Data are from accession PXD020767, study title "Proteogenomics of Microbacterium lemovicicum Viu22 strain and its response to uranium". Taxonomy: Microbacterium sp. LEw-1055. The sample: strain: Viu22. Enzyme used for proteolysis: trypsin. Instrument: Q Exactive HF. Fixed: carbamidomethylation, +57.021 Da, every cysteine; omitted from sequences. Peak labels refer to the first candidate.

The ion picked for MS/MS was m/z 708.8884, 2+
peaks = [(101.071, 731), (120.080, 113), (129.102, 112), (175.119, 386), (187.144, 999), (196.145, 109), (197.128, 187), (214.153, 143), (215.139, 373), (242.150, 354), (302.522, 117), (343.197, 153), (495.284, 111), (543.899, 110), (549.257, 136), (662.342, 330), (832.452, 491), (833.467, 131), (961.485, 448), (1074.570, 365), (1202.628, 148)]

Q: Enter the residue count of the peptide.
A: 13 residues.

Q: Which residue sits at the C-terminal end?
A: R (arginine).

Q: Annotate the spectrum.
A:
m/z 101.07: Imm-Q
m/z 175.12: y1
m/z 187.14: a2
m/z 197.13: b2-H2O
m/z 214.15: LQ-CO internal
m/z 215.14: b2
m/z 242.15: LQ internal
m/z 343.20: b3
m/z 549.26: y5
m/z 662.34: y6
m/z 832.45: y8
m/z 961.49: y9
m/z 1074.57: y10
m/z 1202.63: y11

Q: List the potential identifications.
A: TLQLEGLLTEGSR [0.99]

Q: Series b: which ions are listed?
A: b2 and b3.

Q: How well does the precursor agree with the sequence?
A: With a calculated m/z of 708.8883, the error comes to +0.2 ppm.

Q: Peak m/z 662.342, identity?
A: What appears at m/z 662.342 is y6, namely the last 6 residues (LTEGSR), charge 1+.

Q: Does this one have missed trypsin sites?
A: It has none.